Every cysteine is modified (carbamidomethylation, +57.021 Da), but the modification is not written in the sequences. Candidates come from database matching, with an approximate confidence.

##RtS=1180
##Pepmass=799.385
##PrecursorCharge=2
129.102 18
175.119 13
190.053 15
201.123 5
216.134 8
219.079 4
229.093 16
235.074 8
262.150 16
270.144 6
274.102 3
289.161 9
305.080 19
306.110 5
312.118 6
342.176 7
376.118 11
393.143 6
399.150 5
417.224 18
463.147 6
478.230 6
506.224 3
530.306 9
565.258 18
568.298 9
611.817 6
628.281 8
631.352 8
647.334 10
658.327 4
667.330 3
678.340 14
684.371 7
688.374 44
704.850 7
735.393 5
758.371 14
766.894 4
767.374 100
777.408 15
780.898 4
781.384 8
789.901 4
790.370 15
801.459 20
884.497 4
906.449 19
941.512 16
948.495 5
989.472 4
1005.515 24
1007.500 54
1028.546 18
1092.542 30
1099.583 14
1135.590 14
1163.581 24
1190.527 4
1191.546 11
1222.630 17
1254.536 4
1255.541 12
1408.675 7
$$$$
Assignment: LSSM[Oxidation]ASGM[Oxidation]IGTLQNR (prob. 50%); alternatively LSSM[Oxidation]ASGM[Oxidation]IGTIQNR (prob. 50%)
Mass alone cannot separate the I and L versions.
Peak assignments (best match): 175.119 y1+, 201.123 b2+, 270.144 b3-H2O+, 289.161 y2+, 306.110 internal SM[Oxidation]A, 393.143 internal SSM[Oxidation]A, 417.224 y3+, 478.230 a5+, 506.224 b5+, 530.306 y4+, 631.352 y5+, 688.374 y6+, 801.459 y7+, 884.497 y8-CH4SO+, 941.512 y9-CH4SO+, 948.495 y8+, 1005.515 y9+, 1028.546 y10-CH4SO+, 1092.542 y10+, 1099.583 y11-CH4SO+, 1163.581 y11+

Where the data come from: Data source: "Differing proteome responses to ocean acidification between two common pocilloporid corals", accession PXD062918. This sample is of Stylophora pistillata origin. Cleaved with trypsin. How were the ions fragmented? By HCD.